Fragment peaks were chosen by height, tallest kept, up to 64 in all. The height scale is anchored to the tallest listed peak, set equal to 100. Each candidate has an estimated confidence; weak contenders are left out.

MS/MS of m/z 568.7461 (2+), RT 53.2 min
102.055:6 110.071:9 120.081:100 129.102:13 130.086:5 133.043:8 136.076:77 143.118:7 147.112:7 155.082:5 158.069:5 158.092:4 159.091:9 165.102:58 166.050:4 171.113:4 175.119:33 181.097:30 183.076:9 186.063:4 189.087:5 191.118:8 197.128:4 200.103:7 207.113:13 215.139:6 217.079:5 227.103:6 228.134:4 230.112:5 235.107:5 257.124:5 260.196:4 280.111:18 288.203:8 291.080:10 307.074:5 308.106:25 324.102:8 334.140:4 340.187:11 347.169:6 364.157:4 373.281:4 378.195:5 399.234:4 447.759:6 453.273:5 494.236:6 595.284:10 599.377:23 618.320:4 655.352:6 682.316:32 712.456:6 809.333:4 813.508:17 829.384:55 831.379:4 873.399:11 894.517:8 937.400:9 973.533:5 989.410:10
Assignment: FC(cam)FSTFGDR (confidence 0.99)
Mods: carbamidomethylation on C2
Theoretical neutral mass: 1135.4757 Da
Error: +1.7 ppm
Bonds covered: 7 of 8
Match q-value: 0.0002
Species: Felis catus
Observed mass: 1135.478 Da
Order not shown by the fragments: G7-D8
Peak assignments: 120.081 (F immonium), 133.043 (C(cam) immonium), 158.092 (y1-NH3+), 175.119 (y1+), 280.111 (a2+), 308.106 (b2+), 347.169 (y3+), 494.236 (y4+), 595.284 (y5+), 682.316 (y6+), 829.384 (y7+), 989.410 (y8+)
Likely also present: YC(cam)TLPEILK/2 at m/z 568.80, with 147.112 (y1+), 260.196 (y2+), 324.102 (b2+), 373.281 (y3+), 599.377 (y5+), 712.456 (y6+), 813.508 (y7+), 973.533 (y8+)

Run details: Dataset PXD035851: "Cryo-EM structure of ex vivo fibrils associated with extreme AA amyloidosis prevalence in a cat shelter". This one is from Felis catus. Kidney amyloid fibrils extracted by collagenase digestion, Tris-EDTA homogenisation and water extraction; urea/DTT solubilised, alkylated, trypsin digested, C18 cleanup; nanoLC C18 70 min gradient, Q Exactive positive mode, top-10 HCD DDA. Recorded for this sample: strain: domestic short hair; material: kidney; health: AA amyloidosis with renal failure; setting: animal shelter. The digest was prepared with trypsin. MS2 spectra: HCD, acquired on Q Exactive.